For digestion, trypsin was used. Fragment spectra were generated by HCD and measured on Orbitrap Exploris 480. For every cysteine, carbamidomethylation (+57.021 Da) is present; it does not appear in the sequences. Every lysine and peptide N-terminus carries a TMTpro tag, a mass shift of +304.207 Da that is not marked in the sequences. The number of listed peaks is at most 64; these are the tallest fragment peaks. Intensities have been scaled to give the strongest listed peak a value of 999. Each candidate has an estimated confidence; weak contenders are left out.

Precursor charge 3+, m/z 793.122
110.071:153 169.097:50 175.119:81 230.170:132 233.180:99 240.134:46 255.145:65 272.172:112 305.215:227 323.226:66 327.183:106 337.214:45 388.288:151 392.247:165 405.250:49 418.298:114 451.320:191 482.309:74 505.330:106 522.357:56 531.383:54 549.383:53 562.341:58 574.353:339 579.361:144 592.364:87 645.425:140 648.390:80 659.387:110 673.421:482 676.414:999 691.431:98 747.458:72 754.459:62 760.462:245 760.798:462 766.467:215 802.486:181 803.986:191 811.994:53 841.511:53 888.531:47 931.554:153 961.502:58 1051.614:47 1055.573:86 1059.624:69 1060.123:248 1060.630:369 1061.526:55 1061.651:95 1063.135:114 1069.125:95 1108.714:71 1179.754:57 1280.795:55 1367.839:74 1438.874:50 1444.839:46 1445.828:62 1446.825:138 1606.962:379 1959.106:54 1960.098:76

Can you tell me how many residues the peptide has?
Its length is 17 residues.

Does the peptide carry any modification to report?
Yes, the peptide bears phosphorylation on S3.

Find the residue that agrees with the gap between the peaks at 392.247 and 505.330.
The gap equals 113.083 and corresponds to leucine or isoleucine (L/I), which has a residue mass of 113.084.

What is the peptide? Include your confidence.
{"SLS[+79.9663]VPAASTAKPPPLPR": "99%"}

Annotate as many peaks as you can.
y6	676.414
b4-H3PO4	673.421
parent-H3PO4+++ M+1	760.798
y13	1606.962
b3-H3PO4	574.353
parent-H3PO4+++	760.462
intact tag	305.215
y13++	803.986
b11-H3PO4++	802.486
b1	392.247
y5	579.361
y2	272.172
y6-NH3	659.387
b2	505.330
y1	175.119
y10	1367.839
y4	482.309
y7	1108.714
y2-NH3	255.145
y8	1179.754
y9	1280.795
b6-H3PO4	841.511
y11	1438.874
internal PA	169.097
internal PPPL	405.250
internal PAA	240.134

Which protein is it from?
Tuberin (TSC2, P49815), residues 1252 to 1268.

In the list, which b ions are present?
b1 and b2.

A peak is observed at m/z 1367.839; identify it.
m/z: 1367.839 | Ion: y10 | Description: the last 10 residues (STAKPPPLPR), charge 1+

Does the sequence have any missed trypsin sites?
Missed sites: 0.